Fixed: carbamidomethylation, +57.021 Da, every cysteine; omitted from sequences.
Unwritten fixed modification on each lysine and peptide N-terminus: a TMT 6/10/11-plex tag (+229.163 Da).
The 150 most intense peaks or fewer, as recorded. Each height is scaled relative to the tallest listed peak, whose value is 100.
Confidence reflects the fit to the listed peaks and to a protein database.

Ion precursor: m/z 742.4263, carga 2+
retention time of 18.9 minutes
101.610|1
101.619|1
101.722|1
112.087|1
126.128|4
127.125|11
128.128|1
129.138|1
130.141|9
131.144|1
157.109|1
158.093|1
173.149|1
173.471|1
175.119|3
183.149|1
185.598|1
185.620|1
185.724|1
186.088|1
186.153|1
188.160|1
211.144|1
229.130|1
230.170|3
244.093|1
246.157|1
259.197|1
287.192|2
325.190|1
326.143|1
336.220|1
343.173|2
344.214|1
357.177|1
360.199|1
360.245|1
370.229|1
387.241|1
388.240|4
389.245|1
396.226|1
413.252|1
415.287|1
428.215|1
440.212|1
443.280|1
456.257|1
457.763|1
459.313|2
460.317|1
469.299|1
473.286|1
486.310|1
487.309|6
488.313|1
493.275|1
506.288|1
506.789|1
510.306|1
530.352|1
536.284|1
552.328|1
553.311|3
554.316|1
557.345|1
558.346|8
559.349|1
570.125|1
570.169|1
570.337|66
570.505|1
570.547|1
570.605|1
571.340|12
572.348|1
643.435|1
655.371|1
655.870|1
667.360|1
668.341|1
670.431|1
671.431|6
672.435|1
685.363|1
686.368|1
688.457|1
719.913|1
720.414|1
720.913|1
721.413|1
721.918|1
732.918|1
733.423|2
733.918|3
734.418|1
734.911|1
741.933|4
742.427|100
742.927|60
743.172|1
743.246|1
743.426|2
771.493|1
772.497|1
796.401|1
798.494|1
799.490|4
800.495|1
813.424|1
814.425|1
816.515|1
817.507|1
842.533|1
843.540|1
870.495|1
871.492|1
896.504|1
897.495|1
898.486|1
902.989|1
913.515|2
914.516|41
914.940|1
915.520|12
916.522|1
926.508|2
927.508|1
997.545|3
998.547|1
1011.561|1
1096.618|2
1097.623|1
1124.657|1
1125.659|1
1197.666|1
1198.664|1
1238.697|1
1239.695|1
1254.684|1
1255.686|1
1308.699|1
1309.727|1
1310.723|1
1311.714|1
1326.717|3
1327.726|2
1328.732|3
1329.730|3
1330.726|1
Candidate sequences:
  GTVALQDPINAR (0.99)
Backbone bonds with an ion: 11 of 11
Peak annotations: 175.119 is y1; 246.157 is y2; 360.199 is y3; 473.286 is y4; 570.337 is y5; 685.363 is y6; 813.424 is y7; 926.508 is y8; 997.545 is y9; 1096.618 is y10; 1197.666 is y11; 287.192 is b1; 388.240 is b2; 487.309 is b3; 558.346 is b4; 671.431 is b5; 799.490 is b6; 914.516 is b7; 1011.561 is b8; 1124.657 is b9; 1238.697 is b10; 1309.727 is b11; 157.109 is y1-H2O; 158.093 is y1-NH3; 229.130 is y2-NH3; 343.173 is y3-NH3; 456.257 is y4-NH3; 553.311 is y5-NH3; 667.360 is y6-H2O; 668.341 is y6-NH3; 796.401 is y7-NH3; 370.229 is b2-H2O; 469.299 is b3-H2O; 896.504 is b7-H2O; 897.495 is b7-NH3; 259.197 is a1; 360.245 is a2; 459.313 is a3; 530.352 is a4; 643.435 is a5; 771.493 is a6; 733.423 is p-H2O++; 733.918 is p-NH3++; 742.427 is p++; 183.149 is PI-CO internal; 186.088 is NA internal; 211.144 is PI internal; 244.093 is QD internal; 325.190 is PIN internal; 357.177 is LQD internal; 396.226 is PINA internal; 428.215 is ALQD internal; 440.212 is DPIN internal; 112.087 is immonium R-NH3; 230.170 is intact tag; 126.128 is tag reporter; 127.125 is tag reporter; 128.128 is tag reporter; 129.138 is tag reporter; 130.141 is tag reporter; 131.144 is tag reporter; 389.245 is b2 13C; 460.317 is a3 13C; 488.313 is b3 13C; 554.316 is y5-NH3 13C; 559.349 is b4 13C; 672.435 is b5 13C; 686.368 is y6 13C; 734.418 is p-NH3++ 13C; 742.927 is p++ 13C; 743.426 is p++ 13C2; 772.497 is a6 13C; 800.495 is b6 13C; 814.425 is y7 13C; 915.520 is b7 13C; 916.522 is b7 13C2; 927.508 is y8 13C; 998.547 is y9 13C; 1097.623 is y10 13C; 1125.659 is b9 13C; 1198.664 is y11 13C; 1239.695 is b10 13C; 1310.723 is b11 13C

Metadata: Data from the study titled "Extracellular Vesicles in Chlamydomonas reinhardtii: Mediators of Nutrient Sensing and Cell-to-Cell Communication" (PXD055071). The sample material stems from Chlamydomonas reinhardtii. Sample conditions: material: extracellular vesicles from culture medium. The protein sample was treated with trypsin for digestion. The spectra come from Orbitrap Fusion, and fragmentation was by HCD.